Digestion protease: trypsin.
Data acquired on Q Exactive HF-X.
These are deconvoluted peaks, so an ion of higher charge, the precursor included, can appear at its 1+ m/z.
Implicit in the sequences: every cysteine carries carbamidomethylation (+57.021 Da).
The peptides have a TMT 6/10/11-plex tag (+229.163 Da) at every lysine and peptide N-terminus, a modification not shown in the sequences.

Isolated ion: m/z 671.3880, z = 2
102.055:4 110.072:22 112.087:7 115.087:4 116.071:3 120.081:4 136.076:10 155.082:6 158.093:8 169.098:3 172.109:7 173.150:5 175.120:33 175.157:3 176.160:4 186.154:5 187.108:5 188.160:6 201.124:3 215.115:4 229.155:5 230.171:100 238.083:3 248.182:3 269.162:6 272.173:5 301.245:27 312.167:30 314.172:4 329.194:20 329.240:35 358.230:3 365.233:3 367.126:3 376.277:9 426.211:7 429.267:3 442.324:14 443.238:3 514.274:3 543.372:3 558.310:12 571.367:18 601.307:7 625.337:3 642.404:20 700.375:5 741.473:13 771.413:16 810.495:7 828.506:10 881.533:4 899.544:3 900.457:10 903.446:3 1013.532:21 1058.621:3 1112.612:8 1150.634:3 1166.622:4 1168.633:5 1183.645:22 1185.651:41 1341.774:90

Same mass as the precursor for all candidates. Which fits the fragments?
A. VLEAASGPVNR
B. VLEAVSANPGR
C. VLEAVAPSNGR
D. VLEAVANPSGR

B - VLEAVSANPGR.

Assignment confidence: 0.99
Fragment annotation: {"y_1": 175.120, "y_3": 329.194, "y_4": 443.238, "y_5": 514.274, "y_6": 601.307, "y_7": 700.375, "y_8": 771.413, "y_9": 900.457, "y_10": 1013.532, "b_1": 329.240, "b_2": 442.324, "b_3": 571.367, "b_4": 642.404, "b_5": 741.473, "b_6": 828.506, "b_7": 899.544, "y_1-NH3": 158.093, "y_2-NH3": 215.115, "y_3-NH3": 312.167, "y_4-NH3": 426.211, "b_6-H2O": 810.495, "b_7-H2O": 881.533, "b_10-NH3": 1150.634, "a_1": 301.245, "a_3": 543.372, "precursor": 1341.774, "internal PG": 155.082, "internal VS-H2O": 169.098, "internal VS": 187.108, "internal LEA": 314.172, "immonium E": 102.055, "immonium R-NH3": 112.087, "cleaved tag": 230.171}